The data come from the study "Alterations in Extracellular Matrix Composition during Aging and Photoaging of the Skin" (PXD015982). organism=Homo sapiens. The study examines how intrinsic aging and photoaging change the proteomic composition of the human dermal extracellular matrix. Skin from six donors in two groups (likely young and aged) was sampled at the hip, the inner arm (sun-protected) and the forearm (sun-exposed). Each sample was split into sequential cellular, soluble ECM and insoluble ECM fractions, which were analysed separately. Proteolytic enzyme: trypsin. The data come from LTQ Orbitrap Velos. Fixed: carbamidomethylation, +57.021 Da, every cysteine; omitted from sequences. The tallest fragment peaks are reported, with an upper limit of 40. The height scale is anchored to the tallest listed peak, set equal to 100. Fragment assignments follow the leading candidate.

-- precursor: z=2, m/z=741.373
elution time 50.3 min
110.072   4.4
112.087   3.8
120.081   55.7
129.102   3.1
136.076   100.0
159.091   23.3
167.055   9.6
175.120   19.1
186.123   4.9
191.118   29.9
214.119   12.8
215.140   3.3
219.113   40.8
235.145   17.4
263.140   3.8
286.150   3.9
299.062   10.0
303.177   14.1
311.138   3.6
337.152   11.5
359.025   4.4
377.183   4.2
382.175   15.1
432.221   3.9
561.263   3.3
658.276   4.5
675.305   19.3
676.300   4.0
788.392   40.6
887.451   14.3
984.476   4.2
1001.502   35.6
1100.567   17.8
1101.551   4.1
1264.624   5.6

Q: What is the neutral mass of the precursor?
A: A neutral mass of 1480.731 Da follows from (m/z − 1.00728) × 2.

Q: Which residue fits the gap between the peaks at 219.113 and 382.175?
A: The residue mass of tyrosine (Y) is 163.063, which matches the gap of 163.062.

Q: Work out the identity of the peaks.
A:
175.120: y1 +R
303.177: y2 +Q
432.221: y3 +E
561.263: y4 +E
675.305: y5 +N
788.392: y6 +L
887.451: y7 +V
1001.502: y8 +N
1100.567: y9 +V
219.113: b2 +AF
382.175: b3 +Y
286.150: y2-NH3
658.276: y5-NH3
984.476: y8-NH3
191.118: a2
186.123: int(VN-CO)
214.119: int(VN)
235.145: int(YV-CO)
263.140: int(YV)
311.138: int(FY)
377.183: int(YVN)
112.087: immonium R-NH3
120.081: immonium F
136.076: immonium Y

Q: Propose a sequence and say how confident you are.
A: AFYVNVLNEEQR 0.99

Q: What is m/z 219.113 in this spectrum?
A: Ion b2 is the peak at m/z 219.113: the first 2 residues (AF), charge 1+.

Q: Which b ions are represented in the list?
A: b2 and b3.